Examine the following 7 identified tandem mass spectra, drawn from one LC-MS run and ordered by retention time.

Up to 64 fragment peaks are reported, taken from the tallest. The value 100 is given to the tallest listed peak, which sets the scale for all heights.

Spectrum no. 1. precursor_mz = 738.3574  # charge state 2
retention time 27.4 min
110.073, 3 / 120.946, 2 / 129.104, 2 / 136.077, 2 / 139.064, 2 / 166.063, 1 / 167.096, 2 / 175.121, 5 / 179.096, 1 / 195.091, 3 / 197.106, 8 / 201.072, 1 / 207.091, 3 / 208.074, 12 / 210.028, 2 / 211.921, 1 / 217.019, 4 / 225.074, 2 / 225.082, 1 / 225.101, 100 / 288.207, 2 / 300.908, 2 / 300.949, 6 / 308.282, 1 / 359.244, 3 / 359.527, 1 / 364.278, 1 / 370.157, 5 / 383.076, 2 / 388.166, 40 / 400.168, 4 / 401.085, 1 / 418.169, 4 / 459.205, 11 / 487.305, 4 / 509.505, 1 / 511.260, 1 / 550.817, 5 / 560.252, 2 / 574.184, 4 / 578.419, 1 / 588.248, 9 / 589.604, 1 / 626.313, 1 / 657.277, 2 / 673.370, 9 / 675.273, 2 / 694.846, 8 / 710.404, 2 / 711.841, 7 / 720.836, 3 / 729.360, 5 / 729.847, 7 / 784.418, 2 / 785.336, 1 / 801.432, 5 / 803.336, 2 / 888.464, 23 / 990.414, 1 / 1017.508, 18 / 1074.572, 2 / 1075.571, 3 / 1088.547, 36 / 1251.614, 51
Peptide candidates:
#1 SHYAESQGEQALR 0.99
Molecular formula: C61H94N20O23
Theoretical neutral mass: 1474.6801 Da
Precursor error: +13.7 ppm
Bond coverage: 11 of 12
Peak annotations:
- 225.101: b(2)
- 1251.614: y(11)
- 388.166: b(3)
- 1088.547: y(10)
- 888.464: y(8)
- 1017.508: y(9)
- 459.205: b(4)
- 673.370: y(6)
- 588.248: b(5)
- 197.106: a(2)
- 694.846: y(12) 2+
- 729.847: precursor-NH3 2+
- 175.121: y(1)
- 801.432: y(7)
- 370.157: b(3)-H2O
- 487.305: y(4)
- 110.073: Imm-H
- 207.091: b(2)-H2O
- 359.244: y(3)
- 136.077: Imm-Y
- 288.207: y(2)
- 657.277: b(6)-H2O
- 560.252: a(5)
- 803.336: b(7)
- 785.336: b(7)-H2O
- 626.313: y(11) 2+

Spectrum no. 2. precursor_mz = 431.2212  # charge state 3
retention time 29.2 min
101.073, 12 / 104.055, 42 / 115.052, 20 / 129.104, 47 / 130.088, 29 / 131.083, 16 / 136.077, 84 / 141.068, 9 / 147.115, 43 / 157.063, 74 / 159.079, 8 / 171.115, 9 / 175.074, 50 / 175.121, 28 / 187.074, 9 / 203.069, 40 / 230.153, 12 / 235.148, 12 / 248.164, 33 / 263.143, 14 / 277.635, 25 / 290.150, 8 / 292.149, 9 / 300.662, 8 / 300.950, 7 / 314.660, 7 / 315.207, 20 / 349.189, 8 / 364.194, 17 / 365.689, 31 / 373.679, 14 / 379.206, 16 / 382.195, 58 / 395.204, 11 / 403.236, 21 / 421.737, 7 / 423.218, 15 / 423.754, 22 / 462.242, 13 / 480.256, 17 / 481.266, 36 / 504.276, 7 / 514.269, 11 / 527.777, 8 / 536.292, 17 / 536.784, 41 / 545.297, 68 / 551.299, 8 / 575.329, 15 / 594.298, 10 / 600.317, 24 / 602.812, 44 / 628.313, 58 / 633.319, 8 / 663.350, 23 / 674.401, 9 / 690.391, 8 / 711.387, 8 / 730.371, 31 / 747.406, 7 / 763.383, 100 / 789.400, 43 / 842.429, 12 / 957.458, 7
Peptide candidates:
#1 SDQDRPLTMTK 0.99
Molecular formula: C52H90N16O20S
Theoretical neutral mass: 1290.6238 Da
Precursor error: +13.9 ppm
Bond coverage: 9 of 10
Source protein: Winged helix-turn-helix transcriptional regulator (KII88_09475, A0AB35G182)
Taxon: Leuconostoc gelidum
Peak annotations:
- 545.297: y(9) 2+
- 175.074: a(2)
- 129.104: y(1)-H2O
- 602.812: y(10) 2+
- 147.115: y(1)
- 104.055: Imm-M
- 536.784: y(9)-NH3 2+
- 203.069: b(2)
- 481.266: y(8) 2+
- 248.164: y(2)
- 130.088: y(1)-NH3
- 423.754: y(7) 2+
- 480.256: y(4)
- 536.292: y(9)-H2O 2+
- 379.206: y(3)
- 575.329: y(5)-H2O
- 462.242: y(4)-H2O
- 230.153: y(2)-H2O
- 101.073: Imm-Q
- 594.298: y(10)-NH3 2+
- 690.391: y(6)

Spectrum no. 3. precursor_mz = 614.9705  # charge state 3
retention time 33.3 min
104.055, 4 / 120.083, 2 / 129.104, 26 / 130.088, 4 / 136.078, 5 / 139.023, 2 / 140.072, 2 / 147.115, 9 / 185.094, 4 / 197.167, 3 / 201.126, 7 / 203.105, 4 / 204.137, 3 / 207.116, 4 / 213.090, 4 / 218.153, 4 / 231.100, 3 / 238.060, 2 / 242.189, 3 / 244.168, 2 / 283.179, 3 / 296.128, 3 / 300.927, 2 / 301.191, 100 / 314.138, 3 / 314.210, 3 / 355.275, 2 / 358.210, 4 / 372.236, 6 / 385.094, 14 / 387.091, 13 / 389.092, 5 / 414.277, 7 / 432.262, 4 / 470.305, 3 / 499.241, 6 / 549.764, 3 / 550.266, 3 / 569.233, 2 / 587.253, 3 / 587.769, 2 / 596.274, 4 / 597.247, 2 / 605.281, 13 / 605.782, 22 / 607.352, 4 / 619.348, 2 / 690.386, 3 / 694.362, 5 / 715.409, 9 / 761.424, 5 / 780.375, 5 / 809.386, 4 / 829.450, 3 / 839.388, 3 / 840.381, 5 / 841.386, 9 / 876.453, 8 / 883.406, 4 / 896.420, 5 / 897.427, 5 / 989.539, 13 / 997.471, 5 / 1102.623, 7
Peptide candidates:
#1 AYNKDYAGMNPDDIKK 0.90
Molecular formula: C80H123N21O27S
Theoretical neutral mass: 1841.8618 Da
Precursor error: +15.1 ppm
Bond coverage: 4 of 15
Source protein: Uncharacterized protein (C122C_1769, A0ABM9V911)
Taxon: Leuconostoc gasicomitatum
Peak annotations:
- 129.104: y(1)-H2O
- 147.115: y(1)
- 715.409: y(6)
- 840.381: b(15)-NH3 2+
- 136.078: Imm-Y
- 104.055: Imm-M
- 207.116: a(2)
- 358.210: y(6) 2+
- 130.088: y(1)-NH3
- 883.406: b(8)
- 829.450: y(7)
Probable co-eluting peptide: KLLDAASQSVAK [z=2] - y(2) 218.153, b(2) 242.189, b(3) 355.275, b(4) 470.305, y(6) 619.348, y(7) 690.386, y(8) 761.424, y(9) 876.453, y(10) 989.539, y(11) 1102.623

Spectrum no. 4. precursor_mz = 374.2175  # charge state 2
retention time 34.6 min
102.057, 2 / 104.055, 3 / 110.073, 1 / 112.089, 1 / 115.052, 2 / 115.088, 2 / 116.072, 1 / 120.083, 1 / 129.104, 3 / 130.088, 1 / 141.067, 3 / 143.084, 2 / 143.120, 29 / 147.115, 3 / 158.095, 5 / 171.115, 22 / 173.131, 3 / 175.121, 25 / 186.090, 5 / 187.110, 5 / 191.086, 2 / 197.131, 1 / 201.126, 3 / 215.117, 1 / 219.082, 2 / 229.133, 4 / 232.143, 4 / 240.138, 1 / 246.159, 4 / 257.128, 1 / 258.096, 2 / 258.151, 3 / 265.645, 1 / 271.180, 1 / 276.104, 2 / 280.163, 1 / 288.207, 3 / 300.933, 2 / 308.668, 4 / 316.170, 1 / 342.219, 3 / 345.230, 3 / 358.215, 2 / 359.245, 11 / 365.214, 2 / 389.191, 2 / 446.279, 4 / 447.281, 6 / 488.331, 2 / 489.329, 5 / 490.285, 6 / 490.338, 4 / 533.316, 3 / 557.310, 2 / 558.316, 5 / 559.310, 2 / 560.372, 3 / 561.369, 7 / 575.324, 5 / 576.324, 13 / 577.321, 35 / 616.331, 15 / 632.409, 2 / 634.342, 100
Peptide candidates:
#1 IGSMLAR 0.99
Molecular formula: C31H58N10O9S
Theoretical neutral mass: 746.4109 Da
Precursor error: +12.8 ppm
Bond coverage: 6 of 6
Peak annotations:
- 634.342: y(6)
- 577.321: y(5)
- 143.120: a(2)
- 175.121: y(1)
- 171.115: b(2)
- 616.331: y(6)-H2O
- 359.245: y(3)
- 490.285: y(4)
- 158.095: y(1)-NH3
- 229.133: y(2)-NH3
- 246.159: y(2)
- 308.668: y(6)-H2O 2+
- 342.219: y(3)-NH3
- 258.151: b(3)
- 104.055: Imm-M
- 191.086: internal SM-CO
- 276.104: internal GSM
- 258.096: internal GSM-H2O
- 365.214: precursor-H2O 2+
- 219.082: internal SM
- 559.310: y(5)-H2O
- 389.191: b(4)
- 240.138: b(3)-H2O
- 112.089: Imm-R-NH3

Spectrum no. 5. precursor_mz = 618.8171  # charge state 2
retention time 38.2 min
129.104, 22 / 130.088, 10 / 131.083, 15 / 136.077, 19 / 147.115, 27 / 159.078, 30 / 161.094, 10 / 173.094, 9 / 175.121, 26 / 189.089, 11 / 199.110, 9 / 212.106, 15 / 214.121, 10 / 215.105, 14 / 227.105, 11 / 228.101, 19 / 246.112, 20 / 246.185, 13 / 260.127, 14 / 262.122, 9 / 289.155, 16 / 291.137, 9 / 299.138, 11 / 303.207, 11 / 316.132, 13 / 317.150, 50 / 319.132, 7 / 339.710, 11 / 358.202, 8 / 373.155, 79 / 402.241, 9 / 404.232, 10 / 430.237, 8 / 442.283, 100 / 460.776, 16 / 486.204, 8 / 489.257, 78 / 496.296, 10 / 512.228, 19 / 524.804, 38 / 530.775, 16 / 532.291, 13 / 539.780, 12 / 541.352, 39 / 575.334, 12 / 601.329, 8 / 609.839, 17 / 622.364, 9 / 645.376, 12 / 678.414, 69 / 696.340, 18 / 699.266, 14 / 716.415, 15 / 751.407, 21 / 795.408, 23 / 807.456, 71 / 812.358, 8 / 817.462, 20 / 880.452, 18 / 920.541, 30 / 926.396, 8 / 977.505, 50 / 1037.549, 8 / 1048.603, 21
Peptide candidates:
#1 SATPEEFTQVK 0.99
Molecular formula: C54H85N13O20
Theoretical neutral mass: 1235.6034 Da
Precursor error: +13.1 ppm
Bond coverage: 7 of 10
Peak annotations:
- 489.257: y(8) 2+
- 977.505: y(8)
- 159.078: b(2)
- 147.115: y(1)
- 129.104: y(1)-H2O
- 751.407: y(6)
- 880.452: y(7)
- 530.775: y(9)-H2O 2+
- 131.083: a(2)
- 260.127: b(3)
- 246.185: y(2)
- 539.780: y(9) 2+
- 130.088: y(1)-NH3
- 622.364: y(5)

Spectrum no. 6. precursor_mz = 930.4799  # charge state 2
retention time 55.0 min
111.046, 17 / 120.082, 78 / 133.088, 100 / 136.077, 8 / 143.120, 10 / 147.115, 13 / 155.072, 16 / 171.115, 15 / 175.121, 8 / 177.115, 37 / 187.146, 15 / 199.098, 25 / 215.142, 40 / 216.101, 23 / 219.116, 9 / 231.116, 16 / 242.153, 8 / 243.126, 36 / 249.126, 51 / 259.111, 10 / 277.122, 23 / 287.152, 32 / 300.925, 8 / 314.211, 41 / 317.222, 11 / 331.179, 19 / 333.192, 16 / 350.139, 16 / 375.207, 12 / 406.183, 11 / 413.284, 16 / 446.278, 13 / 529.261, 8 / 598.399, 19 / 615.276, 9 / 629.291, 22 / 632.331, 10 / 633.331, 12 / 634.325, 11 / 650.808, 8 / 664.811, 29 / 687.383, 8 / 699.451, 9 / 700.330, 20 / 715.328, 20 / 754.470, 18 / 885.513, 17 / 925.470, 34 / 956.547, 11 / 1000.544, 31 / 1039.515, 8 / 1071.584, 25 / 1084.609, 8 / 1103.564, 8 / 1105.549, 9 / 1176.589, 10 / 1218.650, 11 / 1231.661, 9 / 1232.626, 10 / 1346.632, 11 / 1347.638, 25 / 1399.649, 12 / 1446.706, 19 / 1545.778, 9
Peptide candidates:
#1 LGNDQTFQAMPAILGQR 0.90
Molecular formula: C80H130N24O25S
Theoretical neutral mass: 1858.9360 Da
Precursor error: +5.0 ppm
Bond coverage: 7 of 16
Peak annotations:
- 120.082: Imm-F
- 629.291: b(6)
- 754.470: y(7)
- 885.513: y(8)
- 171.115: b(2)
- 956.547: y(9)
- 143.120: a(2)
- 1231.661: y(11)
- 1084.609: y(10)
- 175.121: y(1)
Probable co-eluting peptide: TLVVVDEDNENAILSAR [z=2] - b(2) 215.142, b(3) 314.211, y(3) 333.192, b(4) 413.284, y(4) 446.278, y(12) 1346.632

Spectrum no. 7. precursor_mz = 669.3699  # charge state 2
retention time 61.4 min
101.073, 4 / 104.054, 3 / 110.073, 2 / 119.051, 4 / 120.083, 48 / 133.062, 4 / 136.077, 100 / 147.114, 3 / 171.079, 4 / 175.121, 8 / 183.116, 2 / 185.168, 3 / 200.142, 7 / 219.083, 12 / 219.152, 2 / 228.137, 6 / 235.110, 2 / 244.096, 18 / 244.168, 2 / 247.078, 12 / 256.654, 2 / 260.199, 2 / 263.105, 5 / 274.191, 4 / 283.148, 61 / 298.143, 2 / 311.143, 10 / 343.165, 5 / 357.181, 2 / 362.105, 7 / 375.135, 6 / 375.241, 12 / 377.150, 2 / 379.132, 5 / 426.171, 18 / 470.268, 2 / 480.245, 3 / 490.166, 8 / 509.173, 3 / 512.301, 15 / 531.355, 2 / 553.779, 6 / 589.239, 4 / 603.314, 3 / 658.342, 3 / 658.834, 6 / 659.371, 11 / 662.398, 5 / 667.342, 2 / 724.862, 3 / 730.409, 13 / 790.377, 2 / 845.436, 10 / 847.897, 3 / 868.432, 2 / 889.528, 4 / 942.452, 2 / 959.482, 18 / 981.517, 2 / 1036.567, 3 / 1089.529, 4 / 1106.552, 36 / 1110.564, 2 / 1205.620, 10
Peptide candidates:
#1 STLM[Oxidation]NIMTGLLK 0.90
Molecular formula: C57H104N14O18S2
Theoretical neutral mass: 1336.7094 Da
Precursor error: +11.8 ppm
Bond coverage: 6 of 11
Peak annotations:
- 662.398: y(6)
- 171.079: b(2)-H2O
- 889.528: y(8)
- 104.054: Imm-M
- 1036.567: y(9)
- 147.114: y(1)
- 260.199: y(2)
- 531.355: y(5)
Probable co-eluting peptide: YFDMDQVFNDAFHTVR [z=3] - y(1) 175.121, y(2) 274.191, b(2) 311.143, y(3) 375.241, b(3) 426.171, y(4) 512.301, y(5) 659.371, y(6) 730.409, y(7) 845.436, y(8) 959.482, y(9) 1106.552, y(10) 1205.620

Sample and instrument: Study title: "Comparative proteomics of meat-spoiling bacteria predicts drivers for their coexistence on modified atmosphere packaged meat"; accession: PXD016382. Sample conditions: material: bacterial cells; medium: meat simulation medium; time: exponential growth phase. Protease: trypsin. Instrument = Q Exactive HF-X; fragmentation = HCD.